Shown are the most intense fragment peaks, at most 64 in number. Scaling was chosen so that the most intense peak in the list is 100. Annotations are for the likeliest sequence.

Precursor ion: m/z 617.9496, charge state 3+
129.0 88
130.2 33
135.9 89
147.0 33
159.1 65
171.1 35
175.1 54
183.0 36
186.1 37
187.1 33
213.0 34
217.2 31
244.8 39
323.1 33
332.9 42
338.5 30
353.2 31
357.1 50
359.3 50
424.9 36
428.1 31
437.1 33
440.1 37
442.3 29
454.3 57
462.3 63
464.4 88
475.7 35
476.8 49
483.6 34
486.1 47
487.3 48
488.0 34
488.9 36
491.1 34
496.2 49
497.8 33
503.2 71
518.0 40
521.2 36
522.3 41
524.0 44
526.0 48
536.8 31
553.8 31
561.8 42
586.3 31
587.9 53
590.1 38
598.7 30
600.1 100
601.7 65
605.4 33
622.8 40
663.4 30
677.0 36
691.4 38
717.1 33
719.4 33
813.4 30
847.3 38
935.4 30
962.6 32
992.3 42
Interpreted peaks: none
Call: none found

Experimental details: The sample was obtained from Mus musculus. Cx37 immunoprecipitated (anti-V5 or anti-Cx37), SDS-PAGE, Coomassie band excised, in-gel trypsin digestion, C18 desalting; nanoLC on 50 cm EASY-Spray C18, positive ESI, Orbitrap Fusion Lumos MS/MS. Note that the instrument was Orbitrap Fusion Lumos. Fragment m/z values are accurate only to about 0.5.